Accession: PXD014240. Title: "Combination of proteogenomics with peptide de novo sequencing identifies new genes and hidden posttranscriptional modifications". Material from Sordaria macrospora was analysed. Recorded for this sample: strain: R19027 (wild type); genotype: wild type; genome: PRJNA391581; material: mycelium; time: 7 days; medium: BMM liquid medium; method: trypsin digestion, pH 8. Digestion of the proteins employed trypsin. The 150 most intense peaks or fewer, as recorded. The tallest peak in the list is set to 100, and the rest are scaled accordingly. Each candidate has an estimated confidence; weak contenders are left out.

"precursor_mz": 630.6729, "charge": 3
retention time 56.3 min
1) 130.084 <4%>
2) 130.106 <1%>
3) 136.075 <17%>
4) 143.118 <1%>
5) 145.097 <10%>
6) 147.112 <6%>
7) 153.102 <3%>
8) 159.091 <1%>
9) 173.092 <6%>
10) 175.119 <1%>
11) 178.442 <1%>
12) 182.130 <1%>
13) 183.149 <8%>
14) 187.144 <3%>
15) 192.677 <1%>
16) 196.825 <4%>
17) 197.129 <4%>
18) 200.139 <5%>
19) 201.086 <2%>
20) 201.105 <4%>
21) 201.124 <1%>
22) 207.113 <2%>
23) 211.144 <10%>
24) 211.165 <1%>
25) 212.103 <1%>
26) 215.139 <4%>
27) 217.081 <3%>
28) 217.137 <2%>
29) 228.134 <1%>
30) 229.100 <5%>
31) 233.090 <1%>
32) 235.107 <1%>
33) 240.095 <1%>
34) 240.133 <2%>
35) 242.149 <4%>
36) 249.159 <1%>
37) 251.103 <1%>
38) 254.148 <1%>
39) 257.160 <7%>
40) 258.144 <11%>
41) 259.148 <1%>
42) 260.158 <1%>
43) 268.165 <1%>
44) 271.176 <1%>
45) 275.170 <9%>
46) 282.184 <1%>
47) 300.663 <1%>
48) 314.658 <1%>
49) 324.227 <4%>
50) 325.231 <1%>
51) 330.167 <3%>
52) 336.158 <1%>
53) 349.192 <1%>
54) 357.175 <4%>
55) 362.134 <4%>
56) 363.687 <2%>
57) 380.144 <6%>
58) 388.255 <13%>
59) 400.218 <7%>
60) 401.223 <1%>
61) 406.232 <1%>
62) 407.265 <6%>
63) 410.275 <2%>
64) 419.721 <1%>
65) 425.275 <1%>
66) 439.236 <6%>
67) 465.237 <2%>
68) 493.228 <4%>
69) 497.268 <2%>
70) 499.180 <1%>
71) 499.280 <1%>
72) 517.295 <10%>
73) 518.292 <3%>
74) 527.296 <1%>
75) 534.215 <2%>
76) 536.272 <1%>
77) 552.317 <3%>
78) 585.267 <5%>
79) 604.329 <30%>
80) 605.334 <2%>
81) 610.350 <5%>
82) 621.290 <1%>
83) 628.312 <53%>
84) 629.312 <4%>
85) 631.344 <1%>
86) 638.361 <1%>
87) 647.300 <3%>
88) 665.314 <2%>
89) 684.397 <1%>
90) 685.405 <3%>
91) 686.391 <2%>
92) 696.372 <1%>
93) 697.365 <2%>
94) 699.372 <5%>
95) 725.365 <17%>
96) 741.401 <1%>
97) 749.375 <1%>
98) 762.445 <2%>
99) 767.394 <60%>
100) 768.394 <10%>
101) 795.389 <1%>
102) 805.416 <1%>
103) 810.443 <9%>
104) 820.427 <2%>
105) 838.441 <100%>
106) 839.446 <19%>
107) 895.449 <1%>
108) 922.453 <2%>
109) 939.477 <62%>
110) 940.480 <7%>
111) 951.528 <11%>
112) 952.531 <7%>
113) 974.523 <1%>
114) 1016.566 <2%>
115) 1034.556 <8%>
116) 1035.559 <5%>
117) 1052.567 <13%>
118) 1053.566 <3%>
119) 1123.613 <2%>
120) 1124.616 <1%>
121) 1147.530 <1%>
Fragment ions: 130.08 [y1-NH3], 136.08 [imm(Y)], 145.10 [internal-TA-CO], 147.11 [y1], 173.09 [internal-TA], 182.13 [b2-H2O], 183.15 [internal-PL-CO], 187.14 [internal-IT-CO], 197.13 [internal-IT-H2O], 200.14 [b2], 201.09 [internal-AE], 201.11 [internal-PM-CO], 207.11 [internal-AY-CO], 211.14 [internal-PL], 215.14 [internal-IT], 217.08 [internal-SE], 229.10 [internal-PM], 233.09 [internal-YS-H2O], 235.11 [internal-AY], 240.13 [b5-H2O++], 242.15 [internal-IQ], 251.10 [internal-YS], 254.15 [b3-NH3], 257.16 [y2-H2O], 258.14 [y2-NH3], 259.15 [y2-NH3 iso1], 271.18 [b3], 275.17 [y2], 314.66 [b6++], 324.23 [internal-PLI], 325.23 [internal-PLI iso1], 330.17 [internal-SEI], 362.13 [internal-YSE-H2O], 380.14 [internal-YSE], 388.26 [y3], 400.22 [b4], 401.22 [b4 iso1], 419.72 [b8++], 425.28 [internal-PLIT], 439.24 [internal-PMPL], 493.23 [internal-YSEI], 497.27 [b5], 499.28 [y4-H2O], 517.30 [y4], 552.32 [internal-PMPLI], 604.33 [y5], 605.33 [y5 iso1], 628.31 [b6], 629.31 [b6 iso1], 697.37 [y12++], 725.37 [b7], 749.38 [y6-H2O], 767.39 [y6], 768.39 [y6 iso1], 820.43 [b8-H2O], 838.44 [b8], 839.45 [b8 iso1], 922.45 [y8-NH3], 939.48 [y8], 940.48 [y8 iso1], 951.53 [b9], 952.53 [b9 iso1], 1034.56 [b10-H2O], 1035.56 [b10-H2O iso1], 1052.57 [b10], 1053.57 [b10 iso1], 1123.61 [b11], 1124.62 [b11 iso1]
Possible peptides:
- AKAEPMPLITAYSEIQK	0.99
PTMs: none | Calculated monoisotopic mass: 1888.9968 Da | Cleavages seen: 15 of 16 | Protein match: DJ-1/PfpI domain-containing protein (SMACR_00892, A0A8S8ZPG9) | Species: Sordaria macrospora | Order not fixed by the main ion series: A1-K2